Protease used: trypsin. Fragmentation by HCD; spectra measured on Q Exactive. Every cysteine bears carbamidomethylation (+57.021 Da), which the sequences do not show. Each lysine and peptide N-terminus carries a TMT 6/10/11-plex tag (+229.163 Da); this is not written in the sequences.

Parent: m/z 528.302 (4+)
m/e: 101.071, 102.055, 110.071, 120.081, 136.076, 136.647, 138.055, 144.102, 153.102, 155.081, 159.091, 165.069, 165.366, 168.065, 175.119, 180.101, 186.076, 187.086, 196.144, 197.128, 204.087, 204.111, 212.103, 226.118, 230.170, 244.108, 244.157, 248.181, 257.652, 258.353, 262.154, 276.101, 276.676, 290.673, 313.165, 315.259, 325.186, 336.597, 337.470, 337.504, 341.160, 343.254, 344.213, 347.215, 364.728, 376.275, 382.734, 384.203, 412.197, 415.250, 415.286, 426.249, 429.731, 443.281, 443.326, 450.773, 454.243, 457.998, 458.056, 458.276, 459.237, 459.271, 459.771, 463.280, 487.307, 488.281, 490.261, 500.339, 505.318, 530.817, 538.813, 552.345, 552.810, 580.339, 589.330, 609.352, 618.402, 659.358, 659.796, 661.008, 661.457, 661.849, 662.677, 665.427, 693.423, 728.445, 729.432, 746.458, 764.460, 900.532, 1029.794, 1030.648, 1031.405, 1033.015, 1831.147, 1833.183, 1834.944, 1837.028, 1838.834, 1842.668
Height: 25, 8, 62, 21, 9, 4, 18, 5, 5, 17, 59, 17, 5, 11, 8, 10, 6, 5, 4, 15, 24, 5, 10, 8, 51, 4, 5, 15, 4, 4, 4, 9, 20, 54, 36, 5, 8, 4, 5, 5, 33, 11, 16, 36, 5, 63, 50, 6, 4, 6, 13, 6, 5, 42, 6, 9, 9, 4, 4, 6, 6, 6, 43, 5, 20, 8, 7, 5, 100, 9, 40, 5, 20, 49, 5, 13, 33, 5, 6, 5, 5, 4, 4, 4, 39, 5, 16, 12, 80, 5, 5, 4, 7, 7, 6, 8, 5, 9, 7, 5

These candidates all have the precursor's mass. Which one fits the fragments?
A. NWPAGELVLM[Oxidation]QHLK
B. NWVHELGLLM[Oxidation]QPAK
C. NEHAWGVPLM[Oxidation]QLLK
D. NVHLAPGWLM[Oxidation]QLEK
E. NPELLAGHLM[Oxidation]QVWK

Selected: D, NVHLAPGWLM[Oxidation]QLEK.

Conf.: 99%
Marked peaks: y2 505.32, b5 764.46, y1 376.28, imm. H 110.07, imm. W 159.09, b3^2 290.67, tag ion 230.17, b5^2 382.73, b3 580.34, b7^2 459.77, b2 443.28, b4 693.42, b4^2 347.22, y3 618.40, internal PGW 341.16, imm. Q 101.07, b8^2 552.81, y2-H2O 487.31, internal PG 155.08, y4-NH3 729.43, b1 344.21, a2 415.29, b9^2 609.35, y4 746.46, internal M[Oxidation]Q 276.10, internal PGWL 454.24, internal APG 226.12, imm. E 102.06, a3 552.35, y2-H2O^2 244.16, y4-H2O^2 364.73, y4-H2O 728.45, internal APGW 412.20, internal GW 244.11, a4 665.43